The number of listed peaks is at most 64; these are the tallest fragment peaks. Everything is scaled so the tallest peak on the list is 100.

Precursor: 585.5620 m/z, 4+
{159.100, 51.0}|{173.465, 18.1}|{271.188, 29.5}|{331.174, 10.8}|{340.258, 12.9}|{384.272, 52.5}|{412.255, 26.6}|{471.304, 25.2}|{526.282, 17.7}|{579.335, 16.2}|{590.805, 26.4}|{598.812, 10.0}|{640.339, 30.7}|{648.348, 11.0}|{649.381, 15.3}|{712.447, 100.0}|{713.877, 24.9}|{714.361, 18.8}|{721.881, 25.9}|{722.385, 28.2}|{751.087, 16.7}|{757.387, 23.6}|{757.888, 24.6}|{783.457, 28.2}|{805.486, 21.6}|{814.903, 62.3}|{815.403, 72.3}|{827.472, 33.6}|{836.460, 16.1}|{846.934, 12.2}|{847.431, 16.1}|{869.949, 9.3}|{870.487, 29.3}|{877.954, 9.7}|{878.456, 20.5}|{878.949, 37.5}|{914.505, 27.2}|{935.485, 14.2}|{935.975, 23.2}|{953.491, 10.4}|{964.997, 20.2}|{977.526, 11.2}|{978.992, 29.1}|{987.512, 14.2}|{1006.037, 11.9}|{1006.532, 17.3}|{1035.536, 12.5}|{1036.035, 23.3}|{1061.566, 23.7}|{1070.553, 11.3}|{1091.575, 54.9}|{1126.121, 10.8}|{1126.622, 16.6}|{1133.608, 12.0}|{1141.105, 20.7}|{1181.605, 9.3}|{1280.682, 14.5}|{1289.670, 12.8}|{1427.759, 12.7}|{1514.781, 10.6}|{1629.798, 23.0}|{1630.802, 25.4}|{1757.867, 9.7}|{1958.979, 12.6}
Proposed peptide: RPLSIQDSFVEVSPVC[+57.0215]PRPR (99%)
Elemental formula: C102H167N31O30S | Theoretical neutral mass: 2338.2216 Da | Bonds covered: 12 of 19 | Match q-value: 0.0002 | Neutral mass: 2338.219 Da
Peak assignments: 712.45 is c(6); 815.40 is z(14) 2+ isotope; 814.90 is z(14) 2+; 1091.58 is c(19) 2+; 384.27 is c(3); 159.10 is z(1); 827.47 is c(7); 640.34 is z(11) 2+; 271.19 is c(2); 978.99 is z(17) 2+; 914.51 is c(8); 412.26 is z(3); 590.81 is z(10) 2+; 1630.80 is z(14)+H isotope; 471.30 is c(4); 713.88 is z(12) 2+; 757.89 is z(13) 2+ isotope; 1061.57 is c(9); 757.39 is z(13) 2+; 1036.04 is z(18) 2+ isotope; 1629.80 is z(14)+H; 965.00 is c(17) 2+; 526.28 is z(9) 2+; 836.46 is c(15) 2+; 1280.68 is z(11)+H; 935.49 is z(16) 2+; 1289.67 is c(11); 1035.54 is z(18) 2+; 1514.78 is z(13)+H; 1757.87 is z(15)+H; 1181.61 is z(10)+H

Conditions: The sample comes from Mus musculus. Experimental condition: run type: fraction series; strain: C57BL/6; material: hippocampus; extract: synaptosome fraction; treatment: DSSO cross-linking; fraction: SCX fraction 19. Enzymatic digestion was performed using trypsin. The instrument in this experiment was LTQ Orbitrap Elite; ions were fragmented by ETD.